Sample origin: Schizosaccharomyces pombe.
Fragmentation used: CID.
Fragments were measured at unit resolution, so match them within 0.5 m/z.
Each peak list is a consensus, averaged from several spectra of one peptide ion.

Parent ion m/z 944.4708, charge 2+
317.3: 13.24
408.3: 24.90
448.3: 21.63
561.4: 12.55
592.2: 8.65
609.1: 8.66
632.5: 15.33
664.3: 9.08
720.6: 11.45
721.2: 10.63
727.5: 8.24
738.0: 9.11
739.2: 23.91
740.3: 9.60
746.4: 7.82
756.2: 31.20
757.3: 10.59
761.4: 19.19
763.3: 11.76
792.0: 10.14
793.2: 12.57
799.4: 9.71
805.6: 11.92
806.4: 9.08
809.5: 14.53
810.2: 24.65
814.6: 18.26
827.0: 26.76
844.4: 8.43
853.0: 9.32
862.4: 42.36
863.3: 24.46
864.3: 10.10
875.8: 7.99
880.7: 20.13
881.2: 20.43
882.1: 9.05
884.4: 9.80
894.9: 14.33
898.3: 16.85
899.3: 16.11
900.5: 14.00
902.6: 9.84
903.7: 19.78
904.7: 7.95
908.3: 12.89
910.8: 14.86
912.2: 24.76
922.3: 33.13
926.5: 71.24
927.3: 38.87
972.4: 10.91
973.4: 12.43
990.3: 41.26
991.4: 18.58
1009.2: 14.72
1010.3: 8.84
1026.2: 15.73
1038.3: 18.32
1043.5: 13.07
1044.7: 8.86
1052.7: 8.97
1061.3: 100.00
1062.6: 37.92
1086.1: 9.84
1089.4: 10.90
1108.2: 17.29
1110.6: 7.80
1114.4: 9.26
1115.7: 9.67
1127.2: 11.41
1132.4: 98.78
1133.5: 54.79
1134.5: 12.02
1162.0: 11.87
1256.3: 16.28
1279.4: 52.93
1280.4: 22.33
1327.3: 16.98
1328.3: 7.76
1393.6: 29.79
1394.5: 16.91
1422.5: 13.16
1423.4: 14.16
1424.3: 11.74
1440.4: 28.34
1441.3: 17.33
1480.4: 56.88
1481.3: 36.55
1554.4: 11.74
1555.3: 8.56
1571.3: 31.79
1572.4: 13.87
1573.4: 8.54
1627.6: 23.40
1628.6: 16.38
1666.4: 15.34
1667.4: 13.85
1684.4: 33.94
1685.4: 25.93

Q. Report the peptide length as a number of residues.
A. Its length is 17 residues.

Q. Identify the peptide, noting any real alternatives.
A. M[Oxidation]LFSNFAAQTEALMLGK (confident, 99%)

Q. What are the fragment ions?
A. b5 609.1, b6-H2O 738.0, b6-NH3 739.2, b6-NH3 M+1 740.3, b6 756.2, b6 M+1 757.3, y7 761.4, b7-NH3 810.2, b7 827.0, y8 862.4, y8 M+1 863.3, b8-NH3 881.2, b8-NH3 M+1 882.1, b8 898.3, y9 990.3, y9 M+1 991.4, b9-NH3 1009.2, b9-NH3 M+1 1010.3, b9 1026.2, y10 1061.3, y11-H2O 1114.4, b10 1127.2, y11 1132.4, y11 M+1 1133.5, b11 1256.3, y12 1279.4, y12 M+1 1280.4, b12 1327.3, b12 M+1 1328.3, y13 1393.6, y13 M+1 1394.5, b13-H2O 1422.5, b13-NH3 1423.4, b13-NH3 M+1 1424.3, b13 1440.4, b13 M+1 1441.3, y14 1480.4, y14 M+1 1481.3, b14-NH3 1554.4, b14-NH3 M+1 1555.3, b14 1571.3, b14 M+1 1572.4, y15 1627.6, y15 M+1 1628.6, b15 1684.4, b15 M+1 1685.4

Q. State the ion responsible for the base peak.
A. m/z 1061.3 is y10: the last 10 residues (AQTEALMLGK), charge 1+.

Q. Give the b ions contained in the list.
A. b5, b6, b7, b8, b9, b10, b11, b12, b13, b14 and b15.

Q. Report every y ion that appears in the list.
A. y7, y8, y9, y10, y11, y12, y13, y14 and y15.